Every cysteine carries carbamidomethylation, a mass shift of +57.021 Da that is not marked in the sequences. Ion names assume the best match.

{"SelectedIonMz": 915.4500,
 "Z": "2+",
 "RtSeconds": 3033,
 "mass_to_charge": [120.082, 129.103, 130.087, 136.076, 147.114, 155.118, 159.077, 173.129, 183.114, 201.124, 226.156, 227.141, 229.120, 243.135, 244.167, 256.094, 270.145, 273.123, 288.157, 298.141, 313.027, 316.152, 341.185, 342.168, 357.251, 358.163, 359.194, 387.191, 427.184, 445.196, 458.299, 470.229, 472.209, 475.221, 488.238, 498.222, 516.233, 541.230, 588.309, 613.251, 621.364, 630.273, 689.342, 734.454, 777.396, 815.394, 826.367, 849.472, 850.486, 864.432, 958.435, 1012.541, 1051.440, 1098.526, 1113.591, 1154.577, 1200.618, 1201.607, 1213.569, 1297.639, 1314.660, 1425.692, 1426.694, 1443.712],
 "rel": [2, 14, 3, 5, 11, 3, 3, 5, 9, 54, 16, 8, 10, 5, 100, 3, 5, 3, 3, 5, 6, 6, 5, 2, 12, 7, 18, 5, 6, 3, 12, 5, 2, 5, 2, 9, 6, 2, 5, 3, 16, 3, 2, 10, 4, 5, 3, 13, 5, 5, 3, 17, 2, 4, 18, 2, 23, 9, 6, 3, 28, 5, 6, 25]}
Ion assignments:
| m/z | ion |
|---|---|
| 147.114 | y1 +K |
| 244.167 | y2 +P |
| 357.251 | y3 +I |
| 458.299 | y4 +T |
| 621.364 | y5 +Y |
| 734.454 | y6 +L |
| 849.472 | y7 +D |
| 1012.541 | y8 +Y |
| 1113.591 | y9 +T |
| 1200.618 | y10 +S |
| 1314.660 | y11 +N |
| 1443.712 | y12 +E |
| 159.077 | b2 +AS |
| 387.191 | b4 +N[+0.9840]L |
| 516.233 | b5 +E |
| 630.273 | b6 +N |
| 129.103 | y1-H2O |
| 130.087 | y1-NH3 |
| 226.156 | y2-H2O |
| 227.141 | y2-NH3 |
| 1297.639 | y11-NH3 |
| 1425.692 | y12-H2O |
| 1426.694 | y12-NH3 |
| 256.094 | b3-H2O |
| 498.222 | b5-H2O |
| 613.251 | b6-NH3 |
| 359.194 | a4 |
| 488.238 | a5 |
| 201.124 | internal N[+0.9840]L-CO |
| 229.120 | internal N[+0.9840]L |
| 243.135 | internal LE |
| 298.141 | internal SN[+0.9840]L-H2O |
| 316.152 | internal SN[+0.9840]L |
| 358.163 | internal N[+0.9840]LE |
| 445.196 | internal SN[+0.9840]LE |
| 472.209 | internal N[+0.9840]LEN |
| 136.076 | imm Y |
Best match: ASN[+0.9840]LENSTYDLYTIPK [99%]
Formula: C81H124N18O30
Observed mass: 1828.885 Da
Stretches of unproven order: A1-S2, N3-L4

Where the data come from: Organism of origin: Homo sapiens. Cleavage enzyme: trypsin. Which fragmentation method? HCD.